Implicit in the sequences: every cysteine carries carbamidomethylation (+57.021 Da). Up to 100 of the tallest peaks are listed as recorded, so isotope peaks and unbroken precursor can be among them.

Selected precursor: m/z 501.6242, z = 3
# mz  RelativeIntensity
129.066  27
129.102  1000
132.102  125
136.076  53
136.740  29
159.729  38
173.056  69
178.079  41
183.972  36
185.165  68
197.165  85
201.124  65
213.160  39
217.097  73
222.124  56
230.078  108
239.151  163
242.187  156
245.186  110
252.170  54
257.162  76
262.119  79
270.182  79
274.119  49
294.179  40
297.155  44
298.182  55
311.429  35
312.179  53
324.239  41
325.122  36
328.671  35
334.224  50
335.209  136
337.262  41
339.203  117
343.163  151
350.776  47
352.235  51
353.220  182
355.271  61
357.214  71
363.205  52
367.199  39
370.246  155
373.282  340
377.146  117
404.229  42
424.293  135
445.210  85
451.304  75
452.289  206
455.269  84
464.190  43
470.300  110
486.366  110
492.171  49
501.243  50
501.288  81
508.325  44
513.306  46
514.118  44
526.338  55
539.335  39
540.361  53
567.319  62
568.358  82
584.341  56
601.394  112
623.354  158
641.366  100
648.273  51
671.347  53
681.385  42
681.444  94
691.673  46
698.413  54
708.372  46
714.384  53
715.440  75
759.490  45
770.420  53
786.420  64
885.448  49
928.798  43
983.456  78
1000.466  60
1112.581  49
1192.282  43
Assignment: QKLVGDFNDIKLL
Assignment confidence: confident
Other candidates: none
Mods: none; Molecular formula: C69H115N17O20; Calculated monoisotopic mass: 1501.8504 Da; Explained intensity: 42%; Bond coverage: 10 of 12; Neutral mass: 1501.851 Da; Order not shown by the fragments: Q1-K2, V4-G5
Fragment assignments: y3 = 373.282 | b4-NH3 = 452.289 | b3-NH3 = 353.220 | b2-H2O = 239.151 | b6-H2O = 623.354 | b3 = 370.246 | internal-NDI = 343.163 | y1 = 132.102 | internal-DFN = 377.146 | y5 = 601.394 | y2 = 245.186 | y4 = 486.366 | internal-DIKL = 470.300 | b6 = 641.366 | internal-LVG = 270.182 | b2 = 257.162 | b4-H2O = 451.304 | y6 = 715.440 | internal-DIK = 357.214 | y10++ = 567.319 | y3-H2O = 355.271 | b9-NH3 = 1000.466 | b5 = 526.338 | y6-NH3 = 698.413 | b7-H2O = 770.420 | b6-H2O++ = 312.179 | b3-H2O = 352.235 | internal-DFND = 492.171 | b8-NH3 = 885.448 | b10-H2O = 1112.581 | b5-H2O = 508.325

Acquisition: Species of origin: Caenorhabditis elegans. Experimental condition: strain: syp-4::ha(ie29); gfp::cosa-1(meIs8); genotype: HA-tagged SYP-4, GFP-tagged COSA-1; material: meiotic nuclei from germline; time: young adult (48 hours after L1); medium: peptone-enriched nematode growth medium with E. coli OP50; treatment: bait: anti-HA antibody (SYP-4::HA); extract: anti-HA immunoprecipitation, in-gel digestion. For digestion, chymotrypsin was used.